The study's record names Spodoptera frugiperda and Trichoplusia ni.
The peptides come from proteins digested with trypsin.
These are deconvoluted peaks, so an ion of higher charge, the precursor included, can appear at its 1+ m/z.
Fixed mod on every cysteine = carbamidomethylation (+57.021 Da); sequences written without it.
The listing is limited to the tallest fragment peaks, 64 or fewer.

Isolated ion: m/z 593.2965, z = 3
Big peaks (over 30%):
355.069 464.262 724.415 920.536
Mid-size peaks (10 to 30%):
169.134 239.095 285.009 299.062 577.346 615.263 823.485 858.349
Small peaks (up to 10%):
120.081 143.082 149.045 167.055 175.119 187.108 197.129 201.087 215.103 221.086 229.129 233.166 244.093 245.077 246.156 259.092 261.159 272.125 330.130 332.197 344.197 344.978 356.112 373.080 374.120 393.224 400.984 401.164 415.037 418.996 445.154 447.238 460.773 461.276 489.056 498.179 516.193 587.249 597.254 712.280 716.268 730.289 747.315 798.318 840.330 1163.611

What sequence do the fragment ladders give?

Converting the precursor at m/z 593.2965 (3+) to neutral mass gives 1776.868 Da.

The y series goes from the C-terminus, and its starting value is water plus a proton (19.018):
y1 175.119: +156.101 = R
y2 246.156: +71.037 = A
y3 393.224: +147.068 = F
y4 464.262: +71.038 = A
y5 577.346: +113.084 = L/I
y6 724.415: +147.069 = F
y7 823.485: +99.070 = V
y8 920.536: +97.051 = P
y10 1163.611: +243.075 = a mass that would fit D + Q, or E + N
Subtract the last y ion from the whole peptide (MH+): 614.26 = an open gap

We read the b series from the N-terminus, starting from a proton (1.007):
b2 143.082: +142.075 = a mass that would fit A + A
b3 272.125: +129.043 = E
b4 401.164: +129.039 = E
b5 516.193: +115.029 = D
b6 615.263: +99.070 = V
b7 730.289: +115.026 = D
b8 858.349: +128.060 = Q

Combined: [142.075 Da]EEDVDQPVFLAFAR. These steps give only the mass of each gap. Any L could be I.

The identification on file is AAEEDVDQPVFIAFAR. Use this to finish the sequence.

AA accounts for the 142.075 gap (calc. 142.074).
Its calculated mass is 1776.868 Da, and the precursor gives 1776.868.

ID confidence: very strong, 99%
Peaks accounted for: 120.081 (imm(F)) | 143.082 (b2) | 169.134 (int(PV-CO)) | 175.119 (y1) | 187.108 (int(DV-CO)) | 197.129 (int(PV)) | 201.087 (int(AE)) | 215.103 (int(DV)) | 229.129 (y2-NH3) | 233.166 (int(FI-CO)) | 244.093 (int(DQ)) | 245.077 (int(ED)) | 246.156 (y2) | 259.092 (int(EE)) | 261.159 (int(FI)) | 272.125 (b3) | 330.130 (int(AEE)) | 332.197 (int(FIA)) | 344.197 (int(PVF)) | 356.112 (int(EED-H2O)) | 374.120 (int(EED)) | 393.224 (y3) | 401.164 (b4) | 445.154 (int(AEED)) | 447.238 (y4-NH3) | 460.773 (y8^2) | 461.276 (y8^2 13C) | 464.262 (y4) | 498.179 (b5-H2O) | 516.193 (b5) | 577.346 (y5) | 597.254 (b6-H2O) | 615.263 (b6) | 712.280 (b7-H2O) | 724.415 (y6) | 730.289 (b7) | 823.485 (y7) | 840.330 (b8-H2O) | 858.349 (b8) | 920.536 (y8) | 1163.611 (y10)